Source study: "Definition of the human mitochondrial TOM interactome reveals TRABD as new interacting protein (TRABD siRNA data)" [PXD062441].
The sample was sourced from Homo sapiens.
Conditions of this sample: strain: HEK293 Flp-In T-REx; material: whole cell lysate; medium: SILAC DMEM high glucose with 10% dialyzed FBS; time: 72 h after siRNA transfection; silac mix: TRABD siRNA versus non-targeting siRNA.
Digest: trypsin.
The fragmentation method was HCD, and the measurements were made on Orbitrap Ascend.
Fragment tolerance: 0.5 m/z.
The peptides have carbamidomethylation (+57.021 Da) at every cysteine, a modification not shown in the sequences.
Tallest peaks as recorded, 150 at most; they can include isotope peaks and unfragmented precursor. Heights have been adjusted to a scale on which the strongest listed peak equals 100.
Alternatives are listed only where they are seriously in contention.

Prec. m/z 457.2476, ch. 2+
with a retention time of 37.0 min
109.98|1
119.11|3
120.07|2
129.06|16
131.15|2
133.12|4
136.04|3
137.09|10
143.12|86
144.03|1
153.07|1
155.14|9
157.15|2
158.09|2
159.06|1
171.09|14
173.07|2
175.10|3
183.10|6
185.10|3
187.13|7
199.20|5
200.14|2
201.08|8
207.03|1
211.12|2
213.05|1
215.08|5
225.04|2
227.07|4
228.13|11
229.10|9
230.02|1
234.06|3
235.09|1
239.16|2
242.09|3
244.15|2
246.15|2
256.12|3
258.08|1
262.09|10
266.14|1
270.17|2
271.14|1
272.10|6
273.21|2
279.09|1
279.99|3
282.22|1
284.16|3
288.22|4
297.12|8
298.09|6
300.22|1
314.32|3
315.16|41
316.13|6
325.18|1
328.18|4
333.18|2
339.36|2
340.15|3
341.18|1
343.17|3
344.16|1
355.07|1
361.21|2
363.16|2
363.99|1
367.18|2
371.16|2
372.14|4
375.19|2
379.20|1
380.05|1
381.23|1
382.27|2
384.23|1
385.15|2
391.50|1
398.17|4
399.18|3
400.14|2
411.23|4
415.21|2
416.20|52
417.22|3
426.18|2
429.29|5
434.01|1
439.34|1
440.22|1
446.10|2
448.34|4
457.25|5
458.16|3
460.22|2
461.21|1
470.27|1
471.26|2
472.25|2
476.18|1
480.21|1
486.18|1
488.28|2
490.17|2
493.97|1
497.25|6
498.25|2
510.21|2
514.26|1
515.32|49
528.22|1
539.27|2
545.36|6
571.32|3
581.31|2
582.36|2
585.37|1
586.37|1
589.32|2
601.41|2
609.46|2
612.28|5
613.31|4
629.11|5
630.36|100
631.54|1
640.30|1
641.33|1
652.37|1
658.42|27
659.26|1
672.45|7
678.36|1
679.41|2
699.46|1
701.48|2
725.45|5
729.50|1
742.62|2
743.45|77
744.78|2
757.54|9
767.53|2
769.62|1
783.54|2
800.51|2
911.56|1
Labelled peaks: 137.09: y1-H2O; 143.12: a2; 155.14: y1; 171.09: b2; 256.12: a3; 284.16: b3; 297.12: y2-H2O; 315.16: y2; 398.17: y3-H2O; 416.20: y3; 417.22: y3+i; 497.25: y4-H2O; 498.25: y4-H2O+i; 515.32: y4; 571.32: a6; 612.28: y5-H2O; 630.36: y5; 631.54: y5+i; 725.45: y6-H2O; 743.45: y6
Match: GLLDVTCK(+8.01)
Est. probability: 99%
Error: -2.6 ppm
Explained intensity: 57%
Backbone bonds with an ion: 6 of 7
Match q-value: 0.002
Observed mass: 912.481 Da
Order not fixed by the main ion series: G1-L2